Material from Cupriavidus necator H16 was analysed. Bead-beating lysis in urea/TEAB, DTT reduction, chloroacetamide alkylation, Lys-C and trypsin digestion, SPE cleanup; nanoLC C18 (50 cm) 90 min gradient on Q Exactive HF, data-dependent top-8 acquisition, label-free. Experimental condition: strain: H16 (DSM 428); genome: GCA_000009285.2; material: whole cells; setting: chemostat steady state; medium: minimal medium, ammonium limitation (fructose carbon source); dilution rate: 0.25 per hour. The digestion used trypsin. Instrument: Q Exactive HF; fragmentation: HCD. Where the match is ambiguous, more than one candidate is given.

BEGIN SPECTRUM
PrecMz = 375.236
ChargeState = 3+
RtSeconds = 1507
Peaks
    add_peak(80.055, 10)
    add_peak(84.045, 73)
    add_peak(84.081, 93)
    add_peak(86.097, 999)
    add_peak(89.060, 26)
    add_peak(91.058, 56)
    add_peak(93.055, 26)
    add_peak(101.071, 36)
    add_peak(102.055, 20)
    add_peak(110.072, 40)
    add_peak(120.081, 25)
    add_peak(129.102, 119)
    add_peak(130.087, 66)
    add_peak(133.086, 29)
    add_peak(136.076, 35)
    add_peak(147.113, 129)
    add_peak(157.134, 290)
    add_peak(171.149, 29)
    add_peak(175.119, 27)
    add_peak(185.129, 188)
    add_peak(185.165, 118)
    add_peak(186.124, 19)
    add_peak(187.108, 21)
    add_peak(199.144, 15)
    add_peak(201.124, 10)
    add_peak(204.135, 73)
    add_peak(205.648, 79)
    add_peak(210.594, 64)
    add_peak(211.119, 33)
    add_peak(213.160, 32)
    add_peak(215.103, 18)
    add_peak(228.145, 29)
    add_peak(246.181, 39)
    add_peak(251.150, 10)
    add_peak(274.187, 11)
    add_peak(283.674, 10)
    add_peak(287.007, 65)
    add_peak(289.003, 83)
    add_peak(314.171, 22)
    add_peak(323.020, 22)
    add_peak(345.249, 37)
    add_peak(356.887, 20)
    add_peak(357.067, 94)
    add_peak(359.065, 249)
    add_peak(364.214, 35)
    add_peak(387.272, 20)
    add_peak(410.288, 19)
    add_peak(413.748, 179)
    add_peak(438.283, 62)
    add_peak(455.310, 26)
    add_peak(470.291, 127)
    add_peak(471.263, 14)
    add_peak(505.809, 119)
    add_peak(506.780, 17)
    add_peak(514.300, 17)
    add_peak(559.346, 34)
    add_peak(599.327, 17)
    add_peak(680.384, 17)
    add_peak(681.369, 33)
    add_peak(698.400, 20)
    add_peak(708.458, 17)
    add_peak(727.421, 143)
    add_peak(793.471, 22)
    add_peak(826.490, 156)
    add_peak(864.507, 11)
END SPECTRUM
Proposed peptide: IAIVGRPNVGK
Certainty: low, 50%
Competing matches: IALVGRPNVGK, low, 50%
Observed mass: 1122.686 Da
Ion assignments, taking the likeliest candidate:
* 84.081 = K-NH3 immonium
* 86.097 = L/I immonium
* 129.102 = y(1)-H2O
* 130.087 = y(1)-NH3
* 147.113 = y(1)
* 157.134 = a(2)
* 185.129 = b(2)
* 185.165 = int(IV-CO)
* 186.124 = y(2)-H2O
* 187.108 = y(2)-NH3
* 204.135 = y(2)
* 213.160 = int(IV)
* 364.214 = y(7)++
* 413.748 = y(8)++
* 470.291 = y(9)++
* 505.809 = y(10)++
* 514.300 = y(5)
* 727.421 = y(7)
* 826.490 = y(8)
Likely also present: ARPLQDVVVK/3 at m/z 375.56, with b(2) 228.145, y(2) 246.181, y(3) 345.249, b(4) 438.283, y(5) 559.346, b(6) 681.369